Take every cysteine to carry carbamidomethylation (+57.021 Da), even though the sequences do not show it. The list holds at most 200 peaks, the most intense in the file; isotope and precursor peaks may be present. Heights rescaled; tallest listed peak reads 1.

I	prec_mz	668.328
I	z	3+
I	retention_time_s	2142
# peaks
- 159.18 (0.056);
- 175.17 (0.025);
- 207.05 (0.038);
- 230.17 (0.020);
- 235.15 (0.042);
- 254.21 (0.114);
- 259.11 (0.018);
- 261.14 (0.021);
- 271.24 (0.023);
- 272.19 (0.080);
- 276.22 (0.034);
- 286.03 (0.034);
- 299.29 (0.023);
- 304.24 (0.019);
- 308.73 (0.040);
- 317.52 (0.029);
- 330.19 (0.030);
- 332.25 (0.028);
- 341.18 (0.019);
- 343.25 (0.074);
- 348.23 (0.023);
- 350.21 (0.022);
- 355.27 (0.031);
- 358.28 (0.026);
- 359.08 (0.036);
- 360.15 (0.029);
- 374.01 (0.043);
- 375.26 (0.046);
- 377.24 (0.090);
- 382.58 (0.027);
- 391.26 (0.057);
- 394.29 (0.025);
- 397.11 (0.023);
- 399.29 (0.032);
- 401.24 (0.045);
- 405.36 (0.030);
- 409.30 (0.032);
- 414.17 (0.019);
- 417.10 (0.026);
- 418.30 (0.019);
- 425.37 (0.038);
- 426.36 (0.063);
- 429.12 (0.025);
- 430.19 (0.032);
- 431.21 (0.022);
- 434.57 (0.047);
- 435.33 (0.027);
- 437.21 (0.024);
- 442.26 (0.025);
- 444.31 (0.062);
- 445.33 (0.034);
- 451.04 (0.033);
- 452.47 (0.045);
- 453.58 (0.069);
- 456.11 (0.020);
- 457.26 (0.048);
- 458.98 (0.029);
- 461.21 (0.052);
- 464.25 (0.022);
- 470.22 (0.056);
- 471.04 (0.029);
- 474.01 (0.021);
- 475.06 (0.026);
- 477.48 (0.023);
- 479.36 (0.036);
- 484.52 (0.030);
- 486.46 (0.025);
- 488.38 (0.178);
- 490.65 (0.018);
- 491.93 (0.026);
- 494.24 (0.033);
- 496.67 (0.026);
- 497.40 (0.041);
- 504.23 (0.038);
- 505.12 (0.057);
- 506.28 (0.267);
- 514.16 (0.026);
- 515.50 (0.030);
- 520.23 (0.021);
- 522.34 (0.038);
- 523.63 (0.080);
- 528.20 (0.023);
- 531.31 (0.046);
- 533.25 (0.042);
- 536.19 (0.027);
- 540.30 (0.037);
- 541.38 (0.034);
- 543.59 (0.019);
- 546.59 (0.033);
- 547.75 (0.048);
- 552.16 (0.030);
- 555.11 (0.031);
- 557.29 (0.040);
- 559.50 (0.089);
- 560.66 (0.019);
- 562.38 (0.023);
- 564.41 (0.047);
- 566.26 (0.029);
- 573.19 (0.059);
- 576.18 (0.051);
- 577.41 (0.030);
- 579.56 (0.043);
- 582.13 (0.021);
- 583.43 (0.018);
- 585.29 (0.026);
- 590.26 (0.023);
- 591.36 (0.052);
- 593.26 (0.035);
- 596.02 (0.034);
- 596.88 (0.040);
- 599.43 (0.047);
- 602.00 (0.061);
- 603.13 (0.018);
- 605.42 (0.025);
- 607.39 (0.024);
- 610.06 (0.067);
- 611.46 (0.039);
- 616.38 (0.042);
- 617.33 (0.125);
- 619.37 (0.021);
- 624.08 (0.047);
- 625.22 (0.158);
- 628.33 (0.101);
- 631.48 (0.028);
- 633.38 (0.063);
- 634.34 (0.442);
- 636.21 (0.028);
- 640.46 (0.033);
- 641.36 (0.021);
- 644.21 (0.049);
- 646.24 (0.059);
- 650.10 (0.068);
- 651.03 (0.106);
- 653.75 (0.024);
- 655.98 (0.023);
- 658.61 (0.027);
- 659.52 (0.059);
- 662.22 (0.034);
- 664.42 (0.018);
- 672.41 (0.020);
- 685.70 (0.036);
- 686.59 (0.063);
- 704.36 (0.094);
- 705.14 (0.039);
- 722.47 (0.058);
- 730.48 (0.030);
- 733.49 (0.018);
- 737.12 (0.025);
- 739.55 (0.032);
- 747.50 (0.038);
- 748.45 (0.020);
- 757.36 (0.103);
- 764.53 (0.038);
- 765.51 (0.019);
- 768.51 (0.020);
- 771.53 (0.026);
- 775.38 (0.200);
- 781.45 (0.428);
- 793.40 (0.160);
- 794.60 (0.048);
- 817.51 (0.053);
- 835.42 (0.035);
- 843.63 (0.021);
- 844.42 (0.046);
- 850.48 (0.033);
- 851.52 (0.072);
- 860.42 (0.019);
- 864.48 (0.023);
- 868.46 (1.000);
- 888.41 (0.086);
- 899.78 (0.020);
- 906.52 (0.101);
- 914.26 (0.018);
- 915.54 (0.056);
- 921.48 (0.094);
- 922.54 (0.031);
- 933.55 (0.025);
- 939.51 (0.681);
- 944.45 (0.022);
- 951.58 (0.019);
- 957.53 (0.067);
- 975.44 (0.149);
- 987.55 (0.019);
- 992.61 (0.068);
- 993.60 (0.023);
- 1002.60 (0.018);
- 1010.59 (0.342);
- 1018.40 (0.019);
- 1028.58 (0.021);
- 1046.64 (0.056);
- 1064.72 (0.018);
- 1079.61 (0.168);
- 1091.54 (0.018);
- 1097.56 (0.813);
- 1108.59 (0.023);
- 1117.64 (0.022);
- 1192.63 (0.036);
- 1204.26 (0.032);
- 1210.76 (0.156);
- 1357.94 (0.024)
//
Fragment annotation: 175.17 [y1 +R]; 276.22 [y2 +T]; 377.24 [y3 +T]; 506.28 [y4 +E]; 634.34 [y5 +Q]; 781.45 [y6 +F]; 868.46 [y7 +S]; 939.51 [y8 +A]; 1010.59 [y9 +A]; 1097.56 [y10 +S]; 1210.76 [y11 +I]; 159.18 [b2 +AS]; 272.19 [b3 +L]; 343.25 [b4 +A]; 444.31 [b5 +T]; 793.40 [b8 +DSF]; 906.52 [b9 +I]; 617.33 [y5-NH3]; 921.48 [y8-H2O]; 1079.61 [y10-H2O]; 254.21 [b3-H2O]; 628.33 [b7-H2O]; 775.38 [b8-H2O]; 888.41 [b9-H2O]; 975.44 [b10-H2O]; 488.38 [b10-H2O^2 or y4-H2O]; 559.50 [b12-H2O^2 or b6]; 922.54 [y8-H2O+i]
Putative peptide: ASLATDSFISAASFQETTR, 99%
Formula: C86H135N23O32
Matched intensity: 50%
Backbone bonds with an ion: 15 of 18
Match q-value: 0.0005
Measured neutral mass: 2001.962 Da
Residues the ladder does not order: A1-S2, D6-F8

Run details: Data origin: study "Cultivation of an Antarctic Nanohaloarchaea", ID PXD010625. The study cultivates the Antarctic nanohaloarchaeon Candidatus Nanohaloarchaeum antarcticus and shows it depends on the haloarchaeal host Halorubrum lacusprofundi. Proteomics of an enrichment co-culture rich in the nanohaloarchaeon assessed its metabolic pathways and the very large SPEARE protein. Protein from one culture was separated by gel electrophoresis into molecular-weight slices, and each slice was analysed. The sample: run type: fraction series; organism: Candidatus Nanohaloarchaeum antarcticus with Halorubrum lacusprofundi (enrichment co-culture); material: cells (whole cell protein extract); extract: SDS-PAGE gel slice, in-gel trypsin digest; fraction: gel slice 175-315 kDa. Proteolytic enzyme: trypsin. Tandem mass spectra were obtained on Orbitrap Fusion Lumos. MS2 resolution: low (0.5 m/z tolerance).